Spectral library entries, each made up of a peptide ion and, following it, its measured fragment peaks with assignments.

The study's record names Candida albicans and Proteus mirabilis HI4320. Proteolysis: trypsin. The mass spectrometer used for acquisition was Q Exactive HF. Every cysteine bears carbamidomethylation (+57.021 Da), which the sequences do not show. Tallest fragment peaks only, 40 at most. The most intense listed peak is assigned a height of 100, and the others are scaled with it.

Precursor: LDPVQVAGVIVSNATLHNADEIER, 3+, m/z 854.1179
120.081|22
129.102|19
133.061|19
136.076|11
159.091|14
169.133|93
175.119|30 "y1"
183.113|24
185.164|14
187.107|17
197.128|52
200.139|29
201.123|20 "a2"
214.155|13
228.134|63 "VAG internal"
229.117|12 "b2"
270.180|22 "GVI internal"
274.187|11
299.207|12
312.155|15 "DPV internal"
313.223|12
325.187|100 "PVQ internal"
326.178|15
327.204|23 "VQV internal"
341.217|16 "AGVI internal"
424.254|24 "PVQV internal"
438.234|18
495.290|12 "PVQVA internal"
546.287|25 "y4"
732.344|13 "y6"
846.396|37 "y7"
983.449|41 "y8"
1096.531|15 "y9"
1097.551|12
1197.570|16 "y10"
1268.605|16 "y11"
1382.658|14 "y12"
1469.694|37 "y13"
1568.750|20 "y14"
1681.824|10 "y15"
Match confidence: 0.99

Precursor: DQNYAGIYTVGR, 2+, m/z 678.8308
120.081|100
129.103|52
130.086|24
133.061|56
136.075|95 "Y immonium"
147.112|51
158.092|17 "y1-NH3"
169.134|13
173.128|14 "TV-CO internal"
175.119|49 "y1"
197.129|13
199.180|20
201.123|14 "TV internal"
219.113|13
226.081|15 "b2-H2O"
227.066|26 "b2-NH3"
232.140|23 "y2"
233.165|42
235.144|20
242.150|20 "AGI internal"
244.093|84 "b2"
246.180|12
249.158|14
250.118|23 "NY-CO internal"
261.159|46
278.115|12 "NY internal"
302.801|19
302.838|15
323.094|13
332.195|28
341.108|16 "b3-NH3"
358.135|26 "b3"
432.250|18
472.274|24
576.281|22
595.319|34 "y5"
765.424|63 "y7"
836.459|71 "y8"
999.520|26 "y9"
1113.567|26 "y10"
Match confidence: 0.99

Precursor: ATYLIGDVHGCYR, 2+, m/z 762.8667
129.102|10
130.087|5
136.064|7
136.076|100 "Y immonium"
136.087|7
147.113|6
155.081|6 "b2-H2O"
158.093|6 "y1-NH3"
159.076|4
173.092|8 "b2"
175.119|19 "y1"
183.149|7
185.129|5
211.145|7
214.088|4
244.167|6
249.160|13 "YL-CO internal"
259.068|4
272.171|7
277.155|5 "YL internal"
316.415|4
318.144|52 "b3-H2O"
336.156|17 "b3"
341.221|6
404.211|4
409.236|4
421.246|8 "a4"
449.241|6 "b4"
555.233|16 "y4"
590.304|4
659.372|5
675.264|4 "y5-NH3"
692.295|15 "y5"
727.225|5
791.356|24 "y6"
906.382|7 "y7"
963.409|46 "y8"
1076.489|17 "y9"
1189.569|5 "y10"
1190.577|5 "y10 M+1"
Match confidence: 0.99

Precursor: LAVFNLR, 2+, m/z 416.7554
120.081|61 "F immonium"
157.133|88 "a2"
163.807|21
175.119|73 "y1"
185.128|69 "b2"
203.248|24
217.177|23
217.197|43
219.149|28
262.118|31 "FN internal"
302.824|70
404.477|19
466.524|26
549.313|80 "y4"
570.336|20
648.383|100 "y5"
719.415|65 "y6"
Match confidence: 0.99

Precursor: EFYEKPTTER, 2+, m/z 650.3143
120.081|23 "F immonium"
129.102|57
136.076|75 "Y immonium"
147.113|6
158.092|7 "y1-NH3"
173.091|5
175.119|49 "y1"
186.091|6
216.098|11
226.082|5
231.113|16
235.107|5
240.134|26 "EK-H2O internal"
244.092|30
249.123|56 "a2"
258.145|6 "EK internal"
259.107|7 "b2-H2O"
263.102|8
265.118|6 "YE-CO internal"
269.125|5
277.118|28 "b2"
283.142|10
287.134|5 "y2-NH3"
293.111|9 "YE internal"
357.176|21
373.218|7
559.284|5
585.295|6 "y5-H2O"
586.281|9 "y5-NH3"
603.309|100 "y5"
611.343|5
633.269|6
684.375|7
731.405|34 "y6"
732.417|9
812.439|9
842.436|5 "y7-H2O"
860.446|21 "y7"
925.516|7
1023.506|15 "y8"
Match confidence: 0.99

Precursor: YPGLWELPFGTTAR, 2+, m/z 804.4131
120.081|86 "F immonium"
129.102|26
136.076|45 "Y immonium"
147.113|21
155.082|50 "PG internal"
159.092|22 "W immonium"
175.119|30 "y1"
185.165|31
187.145|25
213.160|29
215.139|19 "EL-CO internal"
217.097|15
233.130|16 "a2"
240.172|14
243.135|13 "EL internal"
244.093|40
261.124|17 "b2"
268.165|42 "PGL internal"
280.129|18
316.124|11
318.146|49 "b3"
391.163|28
402.275|13
403.236|23
426.250|16
476.245|12
558.336|12
565.286|12
583.290|14 "PGLWE internal"
732.366|18 "y7-NH3"
749.396|100 "y7"
799.472|14
862.473|55 "y8"
863.465|16
927.522|12
991.513|35 "y9"
1055.595|16
1177.600|39 "y10"
1178.619|14
1347.689|16
Match confidence: 0.99